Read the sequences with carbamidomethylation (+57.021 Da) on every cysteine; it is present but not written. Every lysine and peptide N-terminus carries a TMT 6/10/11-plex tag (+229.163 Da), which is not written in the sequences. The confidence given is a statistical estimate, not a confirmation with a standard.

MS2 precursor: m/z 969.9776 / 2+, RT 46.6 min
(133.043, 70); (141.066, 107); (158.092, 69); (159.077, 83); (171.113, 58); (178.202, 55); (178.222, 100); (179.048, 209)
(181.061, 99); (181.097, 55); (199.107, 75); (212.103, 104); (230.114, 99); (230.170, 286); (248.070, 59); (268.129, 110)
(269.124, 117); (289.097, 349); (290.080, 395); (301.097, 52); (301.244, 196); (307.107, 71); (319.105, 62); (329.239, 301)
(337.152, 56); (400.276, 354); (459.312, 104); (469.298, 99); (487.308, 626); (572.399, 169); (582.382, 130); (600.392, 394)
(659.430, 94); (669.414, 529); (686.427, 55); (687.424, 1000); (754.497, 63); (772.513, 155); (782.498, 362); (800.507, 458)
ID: VASISLPTSCASAGTQC
Assignment confidence: firm, 99%
Mass error: +0.9 ppm | Explained intensity: 91% | Backbone bonds with an ion: 8 of 16 | From protein: Serine protease 1 (PRSS1, P00760) | Residues: 123-139 | Observed mass: 1937.941 Da | Residues whose order the peaks leave open: P7-T15
Peak labels: 133.043 C(cam) immonium, 141.066 int(AS-H2O), 159.077 int(AS), 171.113 int(PT-CO), 179.048 y1, 181.097 int(PT-H2O), 199.107 int(PT), 212.103 int(TQ-H2O), 230.114 int(TQ), 230.170 intact tag, 248.070 int(SC), 289.097 y2-H2O, 290.080 y2-NH3, 301.097 int(SCA-H2O), 301.244 a1, 307.107 y2, 319.105 int(SCA), 329.239 b1, 400.276 b2, 459.312 a3, 469.298 b3-H2O, 487.308 b3, 572.399 a4, 582.382 b4-H2O, 600.392 b4, 659.430 a5, 669.414 b5-H2O, 687.424 b5, 772.513 a6, 782.498 b6-H2O, 800.507 b6

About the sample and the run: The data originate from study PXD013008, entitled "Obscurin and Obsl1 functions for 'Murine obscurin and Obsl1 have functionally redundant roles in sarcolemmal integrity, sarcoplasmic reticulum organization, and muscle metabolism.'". The sample material stems from Mus musculus. Conditions of this sample: run type: fraction series; material: soleus muscle. The enzyme used for digestion was trypsin. Fragment spectra were generated by HCD and measured on LTQ Orbitrap Elite.